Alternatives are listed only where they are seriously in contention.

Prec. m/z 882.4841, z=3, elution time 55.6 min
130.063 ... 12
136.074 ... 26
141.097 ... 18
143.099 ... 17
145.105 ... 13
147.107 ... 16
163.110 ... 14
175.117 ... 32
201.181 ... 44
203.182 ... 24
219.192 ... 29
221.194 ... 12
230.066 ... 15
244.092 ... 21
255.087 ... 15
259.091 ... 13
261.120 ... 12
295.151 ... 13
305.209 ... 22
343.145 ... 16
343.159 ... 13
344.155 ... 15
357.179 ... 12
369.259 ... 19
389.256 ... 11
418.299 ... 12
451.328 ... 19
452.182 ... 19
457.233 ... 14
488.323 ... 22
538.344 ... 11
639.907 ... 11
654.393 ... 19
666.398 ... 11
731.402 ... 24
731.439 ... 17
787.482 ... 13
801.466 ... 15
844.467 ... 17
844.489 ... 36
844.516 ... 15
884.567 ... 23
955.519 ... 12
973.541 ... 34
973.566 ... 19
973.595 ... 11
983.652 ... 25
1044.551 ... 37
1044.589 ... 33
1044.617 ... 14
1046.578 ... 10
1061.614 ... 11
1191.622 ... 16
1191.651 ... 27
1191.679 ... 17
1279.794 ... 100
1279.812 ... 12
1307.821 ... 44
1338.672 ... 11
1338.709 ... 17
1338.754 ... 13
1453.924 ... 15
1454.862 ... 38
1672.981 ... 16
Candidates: {"[iTRAQ8plex]-K[iTRAQ8plex]FVAD[Dehydrated]GVFFAELNEVLTR": 0.85}
Modifications: an iTRAQ 8-plex tag on the N-terminus, an iTRAQ 8-plex tag on K1 and dehydration on D5
Molecular formula: C110[13C]14H193N29[15N]2O32
Calculated monoisotopic mass: 2644.4838 Da
Error: -20.2 ppm
Bonds covered: 12 of 17
Precursor neutral mass: 2644.430 Da
Order not fixed by the main ion series: A4-V7, N13-E14, L16-T17
Fragment matches:
130.063 ... 12 = ?
136.074 ... 26 = ?
141.097 ... 18 = ?
143.099 ... 17 = ?
145.105 ... 13 = ?
147.107 ... 16 = ?
163.110 ... 14 = ?
175.117 ... 32 = y1
201.181 ... 44 = ?
203.182 ... 24 = ?
219.192 ... 29 = ?
221.194 ... 12 = ?
230.066 ... 15 = ?
244.092 ... 21 = ?
255.087 ... 15 = ?
259.091 ... 13 = ?
261.120 ... 12 = ?
295.151 ... 13 = ?
305.209 ... 22 = ?
343.145 ... 16 = ?
343.159 ... 13 = int NEV
344.155 ... 15 = ?
357.179 ... 12 = int ELN
369.259 ... 19 = b1^2
389.256 ... 11 = y3
418.299 ... 12 = ?
451.328 ... 19 = ?
452.182 ... 19 = ?
457.233 ... 14 = ?
488.323 ... 22 = y4
538.344 ... 11 = ?
639.907 ... 11 = ?
654.393 ... 19 = b7^2
666.398 ... 11 = ?
731.402 ... 24 = y6
731.439 ... 17 = ?
787.482 ... 13 = ?
801.466 ... 15 = b9^2
844.467 ... 17 = ?
844.489 ... 36 = y7
844.516 ... 15 = ?
884.567 ... 23 = b2
955.519 ... 12 = y8-H2O
973.541 ... 34 = y8
973.566 ... 19 = ?
973.595 ... 11 = ?
983.652 ... 25 = b3
1044.551 ... 37 = y9
1044.589 ... 33 = ?
1044.617 ... 14 = ?
1046.578 ... 10 = ?
1061.614 ... 11 = ?
1191.622 ... 16 = ?
1191.651 ... 27 = y10
1191.679 ... 17 = b6-NH3
1279.794 ... 100 = ?
1279.812 ... 12 = ?
1307.821 ... 44 = ?
1338.672 ... 11 = ?
1338.709 ... 17 = y11
1338.754 ... 13 = ?
1453.924 ... 15 = ?
1454.862 ... 38 = b8
1672.981 ... 16 = b10

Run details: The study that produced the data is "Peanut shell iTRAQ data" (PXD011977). The sample derives from Arachis hypogaea. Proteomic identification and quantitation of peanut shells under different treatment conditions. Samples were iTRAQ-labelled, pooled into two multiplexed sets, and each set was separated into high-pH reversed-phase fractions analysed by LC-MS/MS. Recorded for this sample: run type: fraction series; material: shell; extract: high-pH reversed-phase peptide fraction; itraq channels: mixed treatment conditions. Cleaved with trypsin. The spectra were recorded on TripleTOF 5600.